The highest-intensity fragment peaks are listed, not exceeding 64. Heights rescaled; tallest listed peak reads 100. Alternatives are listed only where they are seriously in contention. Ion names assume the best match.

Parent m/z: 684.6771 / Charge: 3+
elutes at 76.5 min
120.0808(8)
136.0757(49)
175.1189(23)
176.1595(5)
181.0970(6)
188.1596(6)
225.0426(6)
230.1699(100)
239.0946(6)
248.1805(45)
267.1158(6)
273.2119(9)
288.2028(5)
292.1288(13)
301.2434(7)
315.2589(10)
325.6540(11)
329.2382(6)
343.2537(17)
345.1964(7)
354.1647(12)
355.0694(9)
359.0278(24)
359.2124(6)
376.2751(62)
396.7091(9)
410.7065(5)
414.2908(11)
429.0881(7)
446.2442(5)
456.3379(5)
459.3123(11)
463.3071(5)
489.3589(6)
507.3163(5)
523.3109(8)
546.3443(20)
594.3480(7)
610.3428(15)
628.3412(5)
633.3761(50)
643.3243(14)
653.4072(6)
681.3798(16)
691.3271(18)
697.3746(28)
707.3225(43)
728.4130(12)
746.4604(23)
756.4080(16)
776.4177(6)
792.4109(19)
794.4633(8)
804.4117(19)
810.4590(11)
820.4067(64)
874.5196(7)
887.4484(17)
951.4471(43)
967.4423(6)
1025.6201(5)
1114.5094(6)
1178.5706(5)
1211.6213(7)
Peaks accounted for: 376.2751 y(1) +K[TMT6plex], 523.3109 y(2) +M[Oxidation], 610.3428 y(3) +S, 697.3746 y(4) +S, 810.4590 y(5) +L, 359.2124 b(1) +[TMT6plex]-E, 446.2442 b(2) +S, 707.3225 b(5) +M[Oxidation]GG, 820.4067 b(6) +I, 951.4471 b(7) +M, 1114.5094 b(8) +Y, 459.3123 y(2)-CH4SO, 546.3443 y(3)-CH4SO, 633.3761 y(4)-CH4SO, 746.4604 y(5)-CH4SO, 874.5196 y(6)-CH4SO, 643.3243 b(5)-CH4SO, 756.4080 b(6)-CH4SO, 887.4484 b(7)-CH4SO, 1178.5706 b(9)-CH4SO, 792.4109 a(6), 136.0757 Y immonium, 230.1699 intact tag
Peptide candidates:
  [TMT6plex]-ESM[Oxidation]GGIMYQLSSM[Oxidation]K[TMT6plex], probability 0.98
PTMs: a TMT 6/10/11-plex tag on the N-terminus, oxidation on M3, oxidation on M13 and a TMT 6/10/11-plex tag on K14; Elemental formula: C81[13C]8H148N18[15N]2O28S3; Theoretical neutral mass: 2051.0143 Da; Precursor error: -2.4 ppm; Explained intensity: 60%; Bonds covered: 11 of 13; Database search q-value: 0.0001; Protein match: V-type proton ATPase catalytic subunit A isoform 1 (Vha68-1, P48602); Protein's organism: Drosophila melanogaster; Measured neutral mass: 2051.009 Da; Order taken from the database: M3-G5

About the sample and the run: Sampled organism(s): Drosophila melanogaster. Experimental condition: run type: fraction series; strain: w1118; material: thorax (skeletal muscle), male; mixed conditions: age 1 week and 8 weeks; fraction: 6. The digestion used trypsin. The spectra come from Orbitrap Fusion, and fragmentation was by HCD.